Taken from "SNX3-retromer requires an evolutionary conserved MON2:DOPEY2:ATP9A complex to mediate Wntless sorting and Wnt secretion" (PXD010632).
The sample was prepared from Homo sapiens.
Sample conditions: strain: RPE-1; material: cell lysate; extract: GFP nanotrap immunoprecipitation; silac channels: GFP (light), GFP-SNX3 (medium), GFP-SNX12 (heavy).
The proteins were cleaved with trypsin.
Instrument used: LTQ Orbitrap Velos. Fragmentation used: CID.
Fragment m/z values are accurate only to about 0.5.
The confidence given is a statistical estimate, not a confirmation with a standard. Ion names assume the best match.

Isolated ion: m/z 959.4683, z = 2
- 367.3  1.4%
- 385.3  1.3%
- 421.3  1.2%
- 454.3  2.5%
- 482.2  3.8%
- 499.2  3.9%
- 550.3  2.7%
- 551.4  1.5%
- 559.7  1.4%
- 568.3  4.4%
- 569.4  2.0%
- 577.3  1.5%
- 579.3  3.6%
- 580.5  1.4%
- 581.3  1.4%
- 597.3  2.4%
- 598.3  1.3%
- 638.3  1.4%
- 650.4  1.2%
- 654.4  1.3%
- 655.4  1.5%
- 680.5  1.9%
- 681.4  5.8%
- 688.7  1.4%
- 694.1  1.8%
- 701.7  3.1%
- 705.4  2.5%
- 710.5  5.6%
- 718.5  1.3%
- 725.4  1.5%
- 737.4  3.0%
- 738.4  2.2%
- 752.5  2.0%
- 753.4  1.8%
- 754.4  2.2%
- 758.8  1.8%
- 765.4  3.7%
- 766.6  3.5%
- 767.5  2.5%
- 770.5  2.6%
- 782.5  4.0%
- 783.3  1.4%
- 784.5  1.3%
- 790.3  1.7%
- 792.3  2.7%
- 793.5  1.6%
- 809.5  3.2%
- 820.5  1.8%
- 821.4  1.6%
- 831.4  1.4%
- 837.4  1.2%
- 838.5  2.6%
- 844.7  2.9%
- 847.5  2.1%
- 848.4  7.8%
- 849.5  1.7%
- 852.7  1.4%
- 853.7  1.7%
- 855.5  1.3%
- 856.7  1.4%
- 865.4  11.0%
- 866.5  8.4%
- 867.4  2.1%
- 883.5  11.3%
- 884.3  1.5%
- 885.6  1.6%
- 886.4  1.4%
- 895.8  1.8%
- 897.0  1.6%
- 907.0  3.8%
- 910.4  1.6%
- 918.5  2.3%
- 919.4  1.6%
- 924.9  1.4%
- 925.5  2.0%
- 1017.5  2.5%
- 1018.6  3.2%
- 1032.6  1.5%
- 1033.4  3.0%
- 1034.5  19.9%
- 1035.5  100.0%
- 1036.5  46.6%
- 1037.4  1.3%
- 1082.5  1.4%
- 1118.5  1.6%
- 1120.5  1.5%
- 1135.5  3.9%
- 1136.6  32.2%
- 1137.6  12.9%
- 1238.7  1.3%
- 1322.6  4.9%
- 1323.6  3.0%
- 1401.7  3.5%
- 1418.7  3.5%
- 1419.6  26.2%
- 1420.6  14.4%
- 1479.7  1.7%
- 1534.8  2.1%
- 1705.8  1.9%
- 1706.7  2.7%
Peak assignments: y5 at 681.4, y6 +Q at 809.5, y8 +PE at 1035.5, y9 +T at 1136.6, y10 +W at 1322.6, y11 +P at 1419.6, y11++ at 710.5, b5 at 499.2, b7 +PW at 782.5, b8 +T at 883.5, y4-H2O at 550.3, y6-NH3 at 792.3, y8-H2O at 1017.5, y8-NH3 at 1018.6, y11-H2O at 1401.7, b5-NH3 at 482.2, b6-NH3 at 579.3, b7-NH3 at 765.4, b8-H2O at 865.4, a7 at 754.4, b6-NH3 isotope at 580.5, b7 isotope at 783.3, y6-NH3 isotope at 793.5, b8 isotope at 884.3, y8 isotope at 1036.5, y9 isotope at 1137.6, y10 isotope at 1323.6, y11 isotope at 1420.6
Leading candidate: VIGDNPWTPEQLEQC(+57.02)K(+4.03) (99%)
Monoisotopic mass: 1916.9240 Da; Precursor mass error: -1.0 ppm; Share of listed intensity explained: 65%; Bonds covered: 6 of 15; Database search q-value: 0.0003; Taxon: Homo sapiens; Order taken from the database: V1-N5, P9-E10, L12-K16